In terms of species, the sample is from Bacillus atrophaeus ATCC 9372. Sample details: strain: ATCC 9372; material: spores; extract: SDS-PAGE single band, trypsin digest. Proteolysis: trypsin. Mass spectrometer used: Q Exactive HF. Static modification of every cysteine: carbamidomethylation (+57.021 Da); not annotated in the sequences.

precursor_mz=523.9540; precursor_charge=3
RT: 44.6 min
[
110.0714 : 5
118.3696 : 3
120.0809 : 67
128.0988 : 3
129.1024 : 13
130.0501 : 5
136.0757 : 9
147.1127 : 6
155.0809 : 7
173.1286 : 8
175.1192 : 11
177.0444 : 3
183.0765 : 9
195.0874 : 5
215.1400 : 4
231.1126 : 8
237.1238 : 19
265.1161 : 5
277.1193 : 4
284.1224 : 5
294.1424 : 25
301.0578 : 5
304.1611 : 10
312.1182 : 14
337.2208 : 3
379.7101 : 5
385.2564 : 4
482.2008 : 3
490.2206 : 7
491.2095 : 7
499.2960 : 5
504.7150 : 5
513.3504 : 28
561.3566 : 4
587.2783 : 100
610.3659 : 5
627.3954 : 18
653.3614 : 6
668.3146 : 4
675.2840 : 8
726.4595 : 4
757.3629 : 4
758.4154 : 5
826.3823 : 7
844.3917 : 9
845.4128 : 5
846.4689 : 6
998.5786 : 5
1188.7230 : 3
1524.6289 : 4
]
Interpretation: TYGHLNASVNPLRK
Confidence: confident, 99%
Chemical formula: C69H112N22O20
Monoisotopic mass: 1568.8423 Da
Matched intensity: 33%
Neutral mass: 1568.840 Da
Order not shown by the fragments: T1-Y2, G3-L5, N6-A7, P11-R13
Fragment annotation:
147.1127 y1 +K
513.3504 y4 +PLR
627.3954 y5 +N
726.4595 y6 +V
998.5786 y9 +NAS
653.3614 y12 2+ +GHL
265.1161 b2 +TY
757.3629 b7
844.3917 b8 +S
129.1024 y1-H2O
610.3659 y5-NH3
668.3146 b6-H2O
826.3823 b8-H2O
237.1238 a2
294.1424 a3
110.0714 imm H
136.0757 imm Y